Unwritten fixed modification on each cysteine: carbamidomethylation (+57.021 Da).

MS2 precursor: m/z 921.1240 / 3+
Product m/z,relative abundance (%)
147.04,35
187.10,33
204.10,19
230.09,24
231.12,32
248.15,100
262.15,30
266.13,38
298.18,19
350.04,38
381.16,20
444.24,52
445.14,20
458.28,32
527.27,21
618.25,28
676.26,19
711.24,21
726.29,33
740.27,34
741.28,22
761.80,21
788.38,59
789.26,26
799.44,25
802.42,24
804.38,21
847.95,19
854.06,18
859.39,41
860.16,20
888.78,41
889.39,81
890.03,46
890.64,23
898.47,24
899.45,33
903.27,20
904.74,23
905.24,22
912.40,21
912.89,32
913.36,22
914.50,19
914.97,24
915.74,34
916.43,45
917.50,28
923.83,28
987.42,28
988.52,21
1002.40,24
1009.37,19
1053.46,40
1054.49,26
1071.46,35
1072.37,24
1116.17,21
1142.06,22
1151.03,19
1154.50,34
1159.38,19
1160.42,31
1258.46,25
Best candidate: ADYE(me)KHKVYACEVTHQGLSSPVTK
Estimated confidence: 0.55
Could also be: ADYEK(me)HKVYACEVTHQGLSSPVTK (prob. 0.15); ADYEKHK(me)VYACEVTHQGLSSPVTK (prob. 0.10); ADYEKHKVYACE(me)VTHQGLSSPVTK (prob. 0.10)
Peak identities, assuming the first: y1 147.04, b2 187.10, y2-H2O 230.09, y2 248.15, y5^2 266.13, b3 350.04, y4 444.24, y4 iso1 445.14, y10^2 527.27, y6 618.25, b6-H2O 740.27, y8 788.38, y8 iso1 789.26, b13^2 804.38, y22^3 859.39, y16^2 889.39, y9-H2O 898.47, y9-NH3 899.45, y9 916.43, y9 iso1 917.50, b15^2 923.83, b16^2 987.42, y18^2 1002.40, y10 1053.46, y10 iso1 1054.49, y19^2 1071.46, b19^2 1116.17, y11 1154.50, b20^2 1159.38

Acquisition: Source organism: Homo sapiens. Peptides were produced with trypsin as the protease. Fragment m/z values are accurate only to about 0.5.